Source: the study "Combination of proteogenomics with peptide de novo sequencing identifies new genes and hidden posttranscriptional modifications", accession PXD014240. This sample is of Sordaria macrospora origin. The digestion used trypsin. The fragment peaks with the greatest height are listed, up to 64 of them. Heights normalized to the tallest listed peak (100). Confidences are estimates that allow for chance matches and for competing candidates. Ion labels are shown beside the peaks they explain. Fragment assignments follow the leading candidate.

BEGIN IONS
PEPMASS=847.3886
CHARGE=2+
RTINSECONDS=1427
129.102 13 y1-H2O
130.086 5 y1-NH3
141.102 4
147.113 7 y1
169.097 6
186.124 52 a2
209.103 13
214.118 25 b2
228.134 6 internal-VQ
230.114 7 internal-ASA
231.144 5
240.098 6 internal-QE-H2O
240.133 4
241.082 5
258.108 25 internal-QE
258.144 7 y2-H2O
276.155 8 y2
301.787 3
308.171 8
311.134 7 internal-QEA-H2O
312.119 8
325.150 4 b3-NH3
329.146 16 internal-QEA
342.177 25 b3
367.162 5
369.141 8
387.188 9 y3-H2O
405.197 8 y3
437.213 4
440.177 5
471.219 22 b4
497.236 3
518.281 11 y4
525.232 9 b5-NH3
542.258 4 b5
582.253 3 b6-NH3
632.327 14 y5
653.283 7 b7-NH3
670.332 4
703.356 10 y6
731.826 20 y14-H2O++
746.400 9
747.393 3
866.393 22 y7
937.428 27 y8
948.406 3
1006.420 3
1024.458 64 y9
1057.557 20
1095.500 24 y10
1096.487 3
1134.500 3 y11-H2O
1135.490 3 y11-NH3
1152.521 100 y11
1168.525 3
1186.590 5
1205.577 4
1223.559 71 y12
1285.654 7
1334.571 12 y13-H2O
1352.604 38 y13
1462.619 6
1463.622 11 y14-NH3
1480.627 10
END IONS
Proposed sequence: NVQEAGASAM(+31.99)ANLEEK
Confidence: 90%
Runners-up: nothing close
Modifications: dioxidation on M10
Calculated mass: 1692.7625 Da
Share of listed intensity explained: 81%
Bond coverage: 14 of 15
Species: Sordaria macrospora